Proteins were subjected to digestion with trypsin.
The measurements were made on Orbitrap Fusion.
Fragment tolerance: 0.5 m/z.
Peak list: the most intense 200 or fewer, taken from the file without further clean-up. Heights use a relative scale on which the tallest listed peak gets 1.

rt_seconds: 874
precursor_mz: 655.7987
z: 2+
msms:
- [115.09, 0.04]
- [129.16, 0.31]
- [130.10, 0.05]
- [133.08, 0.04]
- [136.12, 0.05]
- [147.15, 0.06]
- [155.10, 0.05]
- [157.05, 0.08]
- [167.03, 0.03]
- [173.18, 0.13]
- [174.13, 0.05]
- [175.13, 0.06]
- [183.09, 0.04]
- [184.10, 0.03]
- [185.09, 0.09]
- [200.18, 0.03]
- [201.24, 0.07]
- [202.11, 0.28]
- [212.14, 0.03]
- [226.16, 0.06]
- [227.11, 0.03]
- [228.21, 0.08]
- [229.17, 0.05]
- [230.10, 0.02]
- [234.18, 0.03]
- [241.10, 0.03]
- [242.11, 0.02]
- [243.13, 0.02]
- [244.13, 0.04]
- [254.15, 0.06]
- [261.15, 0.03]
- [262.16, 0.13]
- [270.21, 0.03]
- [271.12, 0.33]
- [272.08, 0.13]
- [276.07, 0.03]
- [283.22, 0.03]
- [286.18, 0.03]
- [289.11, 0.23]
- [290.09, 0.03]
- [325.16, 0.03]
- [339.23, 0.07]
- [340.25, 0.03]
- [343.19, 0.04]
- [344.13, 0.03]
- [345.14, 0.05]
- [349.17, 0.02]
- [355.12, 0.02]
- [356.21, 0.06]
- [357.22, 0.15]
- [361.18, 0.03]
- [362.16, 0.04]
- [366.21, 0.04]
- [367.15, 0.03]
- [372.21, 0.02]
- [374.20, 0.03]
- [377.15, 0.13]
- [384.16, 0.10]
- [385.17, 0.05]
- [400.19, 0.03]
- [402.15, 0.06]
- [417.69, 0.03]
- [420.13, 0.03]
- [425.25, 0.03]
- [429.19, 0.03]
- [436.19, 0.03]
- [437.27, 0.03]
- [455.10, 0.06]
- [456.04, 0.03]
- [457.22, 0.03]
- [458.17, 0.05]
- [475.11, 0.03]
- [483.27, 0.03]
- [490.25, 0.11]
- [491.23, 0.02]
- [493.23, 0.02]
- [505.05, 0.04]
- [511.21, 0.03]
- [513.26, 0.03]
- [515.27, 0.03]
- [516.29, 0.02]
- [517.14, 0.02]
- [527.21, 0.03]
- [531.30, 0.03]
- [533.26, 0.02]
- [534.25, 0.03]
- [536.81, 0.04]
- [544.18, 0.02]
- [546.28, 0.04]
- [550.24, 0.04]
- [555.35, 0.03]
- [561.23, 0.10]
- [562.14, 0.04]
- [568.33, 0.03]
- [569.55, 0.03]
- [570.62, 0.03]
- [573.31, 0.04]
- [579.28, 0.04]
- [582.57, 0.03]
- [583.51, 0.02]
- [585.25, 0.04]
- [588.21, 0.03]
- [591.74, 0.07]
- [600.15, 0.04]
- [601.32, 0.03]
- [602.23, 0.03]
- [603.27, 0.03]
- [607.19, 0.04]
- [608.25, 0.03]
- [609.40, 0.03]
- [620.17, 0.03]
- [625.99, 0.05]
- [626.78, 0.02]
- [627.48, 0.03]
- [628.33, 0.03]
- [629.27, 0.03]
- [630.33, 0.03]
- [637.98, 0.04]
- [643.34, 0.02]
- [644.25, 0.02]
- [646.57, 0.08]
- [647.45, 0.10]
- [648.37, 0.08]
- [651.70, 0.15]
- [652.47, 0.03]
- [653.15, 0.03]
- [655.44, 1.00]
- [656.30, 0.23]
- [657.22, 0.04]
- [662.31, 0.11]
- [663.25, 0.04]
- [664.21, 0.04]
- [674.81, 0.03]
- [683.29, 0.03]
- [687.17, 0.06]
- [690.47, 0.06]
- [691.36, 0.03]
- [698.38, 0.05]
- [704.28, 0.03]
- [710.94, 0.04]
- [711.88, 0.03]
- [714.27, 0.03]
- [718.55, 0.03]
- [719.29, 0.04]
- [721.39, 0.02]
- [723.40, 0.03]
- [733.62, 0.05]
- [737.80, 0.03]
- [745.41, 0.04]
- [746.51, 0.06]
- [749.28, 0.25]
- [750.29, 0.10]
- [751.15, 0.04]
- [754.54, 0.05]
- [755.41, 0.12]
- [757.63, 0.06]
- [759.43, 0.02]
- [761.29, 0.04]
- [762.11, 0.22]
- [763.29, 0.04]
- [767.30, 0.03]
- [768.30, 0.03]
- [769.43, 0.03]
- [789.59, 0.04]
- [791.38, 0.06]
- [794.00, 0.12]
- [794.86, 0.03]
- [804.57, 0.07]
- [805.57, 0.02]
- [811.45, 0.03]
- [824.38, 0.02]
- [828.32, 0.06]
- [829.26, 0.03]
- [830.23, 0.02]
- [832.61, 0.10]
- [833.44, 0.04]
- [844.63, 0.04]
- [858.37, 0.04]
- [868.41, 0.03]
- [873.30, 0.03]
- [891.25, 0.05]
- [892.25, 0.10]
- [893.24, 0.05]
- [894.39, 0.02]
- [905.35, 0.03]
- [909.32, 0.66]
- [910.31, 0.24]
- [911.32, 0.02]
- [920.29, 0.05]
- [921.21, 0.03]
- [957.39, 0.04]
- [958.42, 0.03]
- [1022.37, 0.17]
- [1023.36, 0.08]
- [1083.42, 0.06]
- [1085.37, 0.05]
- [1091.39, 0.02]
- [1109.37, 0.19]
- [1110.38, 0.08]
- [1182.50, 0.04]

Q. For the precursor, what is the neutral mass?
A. From (m/z − 1.00728) × 2 we get 1309.583 Da.

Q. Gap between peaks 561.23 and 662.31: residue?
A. That is a gap of 101.08, so it matches threonine (T) (residue mass 101.05).

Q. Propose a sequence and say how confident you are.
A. SNSIC[Carbamidomethyl]STALDDK
Certainty: 99%
Could also be: nothing close

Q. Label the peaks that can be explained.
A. y8 909.32, b3-H2O 271.12, y1-H2O 129.16, b2 202.11, y7 749.28, y8 M+1 910.31, b3 289.11, y10 1109.37, y9 1022.37, y2 262.16, y3 377.15, y4 490.25, y6 662.31, b4-H2O 384.16, y5 561.23, b2-NH3 185.09, y9 M+1 1023.36, y10 M+1 1110.38, y8²⁺ 455.10, y1 147.15, b4 402.15, y2-H2O 244.13, y6 M+1 663.25, a3 261.15, a4 374.20, a5 534.25, y4 M+1 491.23